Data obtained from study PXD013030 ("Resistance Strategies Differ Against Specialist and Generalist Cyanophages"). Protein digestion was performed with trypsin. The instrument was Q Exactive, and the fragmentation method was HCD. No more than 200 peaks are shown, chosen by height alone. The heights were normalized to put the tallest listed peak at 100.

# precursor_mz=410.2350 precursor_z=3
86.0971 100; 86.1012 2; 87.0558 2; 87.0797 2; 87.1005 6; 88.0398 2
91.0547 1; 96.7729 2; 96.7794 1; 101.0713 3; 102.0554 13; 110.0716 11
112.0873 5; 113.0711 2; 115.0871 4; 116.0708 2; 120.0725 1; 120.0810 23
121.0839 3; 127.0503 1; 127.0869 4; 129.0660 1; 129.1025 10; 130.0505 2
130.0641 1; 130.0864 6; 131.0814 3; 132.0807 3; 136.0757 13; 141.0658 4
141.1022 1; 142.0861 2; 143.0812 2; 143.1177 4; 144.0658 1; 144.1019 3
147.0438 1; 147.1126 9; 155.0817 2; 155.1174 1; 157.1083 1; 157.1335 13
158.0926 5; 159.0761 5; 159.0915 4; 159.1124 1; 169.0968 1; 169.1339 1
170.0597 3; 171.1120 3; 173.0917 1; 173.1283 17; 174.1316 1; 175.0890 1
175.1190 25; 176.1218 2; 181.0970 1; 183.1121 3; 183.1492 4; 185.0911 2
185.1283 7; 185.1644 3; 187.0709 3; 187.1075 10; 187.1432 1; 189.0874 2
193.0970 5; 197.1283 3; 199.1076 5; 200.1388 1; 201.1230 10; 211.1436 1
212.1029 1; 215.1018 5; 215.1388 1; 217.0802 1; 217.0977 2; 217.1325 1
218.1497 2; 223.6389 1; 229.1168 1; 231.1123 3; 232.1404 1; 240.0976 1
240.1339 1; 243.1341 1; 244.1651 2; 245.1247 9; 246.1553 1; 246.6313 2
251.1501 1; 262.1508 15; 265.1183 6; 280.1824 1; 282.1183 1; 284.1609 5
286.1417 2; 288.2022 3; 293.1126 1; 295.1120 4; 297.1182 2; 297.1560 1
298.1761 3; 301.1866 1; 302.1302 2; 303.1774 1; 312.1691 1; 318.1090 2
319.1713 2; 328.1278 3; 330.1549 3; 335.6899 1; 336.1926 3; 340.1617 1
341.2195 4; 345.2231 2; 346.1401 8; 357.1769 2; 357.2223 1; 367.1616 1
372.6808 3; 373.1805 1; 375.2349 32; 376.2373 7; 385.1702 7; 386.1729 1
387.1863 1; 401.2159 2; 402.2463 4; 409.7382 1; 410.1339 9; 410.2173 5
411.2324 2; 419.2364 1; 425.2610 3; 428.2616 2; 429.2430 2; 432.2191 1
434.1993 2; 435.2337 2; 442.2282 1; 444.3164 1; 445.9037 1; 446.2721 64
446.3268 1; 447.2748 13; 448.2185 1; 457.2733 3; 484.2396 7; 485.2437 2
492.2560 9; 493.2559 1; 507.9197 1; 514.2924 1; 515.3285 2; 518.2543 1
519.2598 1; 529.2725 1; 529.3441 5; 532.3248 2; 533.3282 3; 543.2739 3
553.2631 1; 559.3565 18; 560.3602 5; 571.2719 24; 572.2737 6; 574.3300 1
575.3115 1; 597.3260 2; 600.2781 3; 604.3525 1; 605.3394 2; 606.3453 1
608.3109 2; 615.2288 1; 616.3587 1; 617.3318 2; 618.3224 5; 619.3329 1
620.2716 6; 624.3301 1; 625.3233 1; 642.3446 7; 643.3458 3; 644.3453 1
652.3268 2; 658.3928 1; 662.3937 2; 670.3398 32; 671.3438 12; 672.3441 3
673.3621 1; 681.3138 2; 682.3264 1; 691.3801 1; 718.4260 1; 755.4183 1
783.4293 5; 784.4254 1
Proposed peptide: K[Carboxymethyl]PTGEVLAISR
How sure: leaning, 70%
Annotation:
* 175.1190 = y1
* 262.1508 = y2
* 375.2349 = y3
* 446.2721 = y4
* 223.6389 = y4++
* 559.3565 = y5
* 280.1824 = y5++
* 284.1609 = b2
* 442.2282 = b4
* 571.2719 = b5
* 286.1417 = b5++
* 670.3398 = b6
* 783.4293 = b7
* 157.1083 = y1-H2O
* 158.0926 = y1-NH3
* 245.1247 = y2-NH3
* 357.2223 = y3-H2O
* 428.2616 = y4-H2O
* 429.2430 = y4-NH3
* 553.2631 = b5-H2O
* 652.3268 = b6-H2O
* 159.1124 = a1
* 543.2739 = a5
* 642.3446 = a6
* 131.0814 = internal-TG-CO
* 141.0658 = internal-TG-H2O
* 157.1335 = internal-LA-CO
* 159.0761 = internal-TG
* 171.1120 = internal-PT-CO
* 173.1283 = internal-IS-CO
* 181.0970 = internal-PT-H2O
* 183.1121 = internal-IS-H2O
* 185.1283 = internal-LA
* 187.0709 = internal-GE
* 199.1076 = internal-PT
* 201.1230 = internal-IS
* 229.1168 = internal-EV
* 385.1702 = internal-PTGE
* 387.1863 = internal-TGEV
* 484.2396 = internal-PTGEV
* 597.3260 = internal-PTGEVL
* 86.0971 = imm(L/I)
* 102.0554 = imm(E)
* 112.0873 = imm(R-NH3)
* 174.1316 = internal-IS-CO isotope
* 176.1218 = y1 isotope
* 376.2373 = y3 isotope
* 386.1729 = internal-PTGE isotope
* 447.2748 = y4 isotope
* 485.2437 = internal-PTGEV isotope
* 560.3602 = y5 isotope
* 572.2737 = b5 isotope
* 643.3458 = a6 isotope
* 644.3453 = a6 2nd isotope
* 671.3438 = b6 isotope
* 672.3441 = b6 2nd isotope